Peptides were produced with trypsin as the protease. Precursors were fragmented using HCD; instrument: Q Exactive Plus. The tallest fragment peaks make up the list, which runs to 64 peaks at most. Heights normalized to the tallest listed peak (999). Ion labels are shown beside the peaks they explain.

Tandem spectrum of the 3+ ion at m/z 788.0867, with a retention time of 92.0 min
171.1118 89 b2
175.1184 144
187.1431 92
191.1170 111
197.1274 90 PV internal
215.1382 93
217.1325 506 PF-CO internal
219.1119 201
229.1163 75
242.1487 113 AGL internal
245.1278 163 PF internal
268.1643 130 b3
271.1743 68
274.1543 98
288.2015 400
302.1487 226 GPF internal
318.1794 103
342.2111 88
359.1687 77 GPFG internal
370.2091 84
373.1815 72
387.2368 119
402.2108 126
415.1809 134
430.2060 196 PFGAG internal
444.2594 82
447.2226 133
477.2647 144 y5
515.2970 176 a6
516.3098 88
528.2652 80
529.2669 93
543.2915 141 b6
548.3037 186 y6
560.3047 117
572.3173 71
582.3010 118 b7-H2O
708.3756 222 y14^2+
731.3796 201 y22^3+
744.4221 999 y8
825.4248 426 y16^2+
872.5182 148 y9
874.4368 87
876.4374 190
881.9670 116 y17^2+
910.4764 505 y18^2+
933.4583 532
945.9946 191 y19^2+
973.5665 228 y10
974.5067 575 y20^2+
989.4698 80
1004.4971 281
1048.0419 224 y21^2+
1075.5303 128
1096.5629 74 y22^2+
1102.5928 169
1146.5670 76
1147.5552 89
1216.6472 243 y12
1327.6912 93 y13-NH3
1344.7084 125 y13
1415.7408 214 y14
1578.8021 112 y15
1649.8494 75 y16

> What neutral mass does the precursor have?
From (m/z − 1.00728) × 3 we get 2361.238 Da.

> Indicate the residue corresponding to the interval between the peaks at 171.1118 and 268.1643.
Gap of 97.0525 observed, consistent with residue mass 97.0528 for proline (P).

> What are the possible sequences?
IGPFGAGLAYAQNETKPVAGSSVK
Chance of being right: 99%
Probably mixed in: AFVEINEQGTEAAAGSGSEIDIR, 3+, precursor 788.72. Ions: y1 175.1184, b2 219.1119, y2 288.2015, b3 318.1794, b4 447.2226, y4 516.3098, b5 560.3047, y8 876.4374, y9 933.4583, y10 1004.4971, y11 1075.5303, y12 1146.5670